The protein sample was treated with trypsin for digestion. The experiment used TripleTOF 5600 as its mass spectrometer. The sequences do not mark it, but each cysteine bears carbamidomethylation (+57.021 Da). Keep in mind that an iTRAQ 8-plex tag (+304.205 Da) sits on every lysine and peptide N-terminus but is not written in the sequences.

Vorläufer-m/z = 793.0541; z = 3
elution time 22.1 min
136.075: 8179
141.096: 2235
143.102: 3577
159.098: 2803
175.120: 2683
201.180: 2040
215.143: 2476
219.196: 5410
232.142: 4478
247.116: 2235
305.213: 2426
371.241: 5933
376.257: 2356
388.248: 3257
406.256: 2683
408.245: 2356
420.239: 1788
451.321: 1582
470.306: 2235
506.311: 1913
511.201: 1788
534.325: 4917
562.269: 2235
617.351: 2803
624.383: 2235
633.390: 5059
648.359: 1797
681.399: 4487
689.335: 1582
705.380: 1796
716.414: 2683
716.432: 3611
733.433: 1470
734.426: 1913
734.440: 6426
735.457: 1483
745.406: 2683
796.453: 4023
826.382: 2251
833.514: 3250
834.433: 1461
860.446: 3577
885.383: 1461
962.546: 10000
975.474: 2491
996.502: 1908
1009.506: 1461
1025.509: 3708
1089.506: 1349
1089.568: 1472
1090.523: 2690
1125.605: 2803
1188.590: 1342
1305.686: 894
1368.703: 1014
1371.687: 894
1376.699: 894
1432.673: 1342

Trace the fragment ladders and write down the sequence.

The precursor m/z of 793.0541 at charge 3+ translates to a neutral mass of 2376.140 Da.

Reading from the C-terminal end, the y series starts at water plus a proton (19.018):
y1 175.120: +156.102 = R
y3 371.241: +196.121 = a gap consistent with P + V
y4 470.306: +99.065 = V
y5 617.351: +147.045 = M(+15.99)
y? 745.406: +128.055 = a gap consistent with Q, or A + G
y? 860.446: +115.040 = a mass that would fit D
y? 975.474: +115.028 = D
y? 1089.506: +114.032 = N
Intact peptide (MH+) less the final y ion: 1287.64 = an open gap

We read the b series from the N-terminus, starting from a proton (1.007):
b1 406.256: +405.249 = T with the terminal +304.21
b2 534.325: +128.069 = Q
b3 633.390: +99.065 = V
b4 734.440: +101.050 = T
b5 833.514: +99.074 = V
b6 962.546: +129.032 = E
b7 1125.605: +163.059 = Y

b 1125.605 plus y 1089.506 differs from the neutral mass plus two protons by 163.04 = Y

These singly charged ions give only part of the sequence: TQVTVEYYND<115.040><128.055>M[Oxidation]V<196.121>R.

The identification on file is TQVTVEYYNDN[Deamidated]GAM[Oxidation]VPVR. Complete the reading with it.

115.040 Da is N[Deamidated], whose residues add up to 115.027.
128.055 Da is GA, whose residues add up to 128.059.
196.121 Da is PV, whose residues add up to 196.121.
Peptide mass: 2376.157 Da (calculated).

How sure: firm, 99%
Matched peaks: 136.075: immonium Y, 175.120: y1, 305.213: intact tag, 371.241: y3, 406.256: b1, 470.306: y4, 534.325: b2, 617.351: y5, 624.383: y6-CH4SO, 633.390: b3, 716.432: b4-H2O, 734.440: b4, 745.406: y7, 833.514: b5, 860.446: y8, 962.546: b6, 975.474: y9, 1025.509: y10-CH4SO, 1089.506: y10, 1125.605: b7